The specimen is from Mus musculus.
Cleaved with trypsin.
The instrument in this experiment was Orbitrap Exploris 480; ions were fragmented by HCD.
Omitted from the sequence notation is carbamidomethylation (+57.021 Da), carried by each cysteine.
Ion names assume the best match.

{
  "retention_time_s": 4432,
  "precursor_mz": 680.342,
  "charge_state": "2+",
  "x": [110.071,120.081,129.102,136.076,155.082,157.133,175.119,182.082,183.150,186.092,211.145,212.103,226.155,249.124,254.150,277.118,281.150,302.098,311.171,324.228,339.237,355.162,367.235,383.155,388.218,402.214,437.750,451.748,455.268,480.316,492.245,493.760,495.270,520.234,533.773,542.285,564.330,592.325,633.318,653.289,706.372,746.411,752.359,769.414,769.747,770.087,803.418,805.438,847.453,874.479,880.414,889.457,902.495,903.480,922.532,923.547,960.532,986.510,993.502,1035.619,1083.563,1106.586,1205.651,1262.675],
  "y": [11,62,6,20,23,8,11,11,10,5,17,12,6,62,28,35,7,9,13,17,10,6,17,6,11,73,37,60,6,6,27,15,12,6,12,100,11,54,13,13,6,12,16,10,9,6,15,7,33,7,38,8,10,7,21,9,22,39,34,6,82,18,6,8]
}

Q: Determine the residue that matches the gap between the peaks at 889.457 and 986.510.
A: With a residue mass of 97.053, proline (P) matches the gap of 97.053.

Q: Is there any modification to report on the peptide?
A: Nope.

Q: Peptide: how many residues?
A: The peptide has 11 residues.

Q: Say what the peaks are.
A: [(110.071, "immonium H"), (120.081, "immonium F"), (136.076, "immonium Y"), (182.082, "y1"), (249.124, "a2"), (277.118, "b2"), (281.150, "y2"), (311.171, "int PNV"), (455.268, "int PPLF"), (492.245, "y4"), (493.760, "y8++"), (495.270, "int PLFH"), (533.773, "y9-NH3++"), (542.285, "y9++"), (592.325, "int PPLFH"), (706.372, "int PLFHPN"), (889.457, "y7"), (986.510, "y8"), (1083.563, "y9")]

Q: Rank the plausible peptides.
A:
1. FEPPLFHPNVY	0.99

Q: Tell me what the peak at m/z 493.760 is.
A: What appears at m/z 493.760 is y8++, namely the last 8 residues (PLFHPNVY), charge 2+.

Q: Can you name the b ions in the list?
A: b2.

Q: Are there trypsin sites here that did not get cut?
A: No missed sites.

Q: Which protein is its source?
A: SUMO-conjugating enzyme UBC9 (Ube2i, P63280), residues 77 to 87.